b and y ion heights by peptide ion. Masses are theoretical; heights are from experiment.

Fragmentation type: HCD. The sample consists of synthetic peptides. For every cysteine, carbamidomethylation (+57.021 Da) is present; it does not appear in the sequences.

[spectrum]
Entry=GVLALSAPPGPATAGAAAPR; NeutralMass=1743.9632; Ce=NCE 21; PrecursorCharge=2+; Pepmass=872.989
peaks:
157.097:1[b2] 270.181:16[b3] 272.172:35[y2]
341.218:57[b4] 343.209:17[y3] 414.246:8[y4]
454.302:59[b5] 485.283:3[y5] 518.780:2[y12++]
541.334:53[b6] 567.307:609[y13++] 602.825:24[y14++]
612.372:319[b7] 646.341:7[y15++] 702.883:21[y16++]
709.424:18[b8] 714.389:4[y8] 738.402:14[y17++]
794.944:7[y18++] 806.477:2[b9] 863.499:6[b10]
882.479:13[y10] 939.501:11[y11] 1031.588:1[b12]
1036.553:54[y12] 1133.606:1000[y13] 1203.673:5[b14]
1204.643:73[y14] 1291.675:92[y15] 1331.732:3[b16]
1402.769:8[b17] 1404.759:17[y16] 1473.806:17[b18]
1475.797:4[y17]

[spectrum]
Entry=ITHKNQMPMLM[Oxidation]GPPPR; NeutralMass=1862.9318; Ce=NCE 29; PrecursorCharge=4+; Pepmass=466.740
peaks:
175.119:219[y1] 215.139:108[b2] 233.642:233[y4++]
272.172:136[y2] 352.198:38[b3] 369.224:682[y3]
427.221:46[b7++] 466.277:692[y4] 475.747:209[b8++]
506.259:76[y9++] 523.299:1000[y5] 541.268:374[b9++]
597.810:330[b10++] 670.334:108[y6] 671.327:36[b11++]
692.830:40[y12++] 853.435:78[b7] 1081.528:34[b9]

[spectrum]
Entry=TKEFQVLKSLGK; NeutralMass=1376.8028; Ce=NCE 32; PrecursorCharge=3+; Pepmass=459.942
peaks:
147.113:349[y1] 204.134:534[y2] 230.150:313[b2]
266.676:37[y5++] 317.218:252[y3] 317.663:74[b5++]
323.218:97[y6++] 359.193:164[b3] 404.250:980[y4]
436.782:85[y8++] 506.261:120[b4] 510.316:262[y9++]
532.345:967[y5] 574.837:553[y10++] 634.320:194[b5]
638.885:198[y11++] 645.429:1000[y6] 733.388:176[b6]
744.498:729[y7] 846.472:83[b7] 872.556:265[y8]
1019.625:84[y9]

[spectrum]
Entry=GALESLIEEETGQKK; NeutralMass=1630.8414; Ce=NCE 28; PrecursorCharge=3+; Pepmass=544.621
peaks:
129.066:108[b2] 147.113:21[y1] 242.150:111[b3]
275.208:14[y2] 281.171:6[y5++] 345.693:4[y6++]
371.193:31[b4] 403.266:4[y3] 410.214:9[y7++]
458.225:6[b5] 460.288:24[y4] 474.735:39[y8++]
531.277:156[y9++] 561.336:39[y5] 571.309:5[b6]
587.819:117[y10++] 631.335:900[y11++] 684.393:3[b7]
690.378:38[y6] 695.857:1000[y12++] 752.399:794[y13++]
787.917:5[y14++] 819.421:59[y7] 948.463:129[y8]
1061.547:55[y9] 1174.631:8[y10] 1229.590:3[b12]
1261.663:14[y11]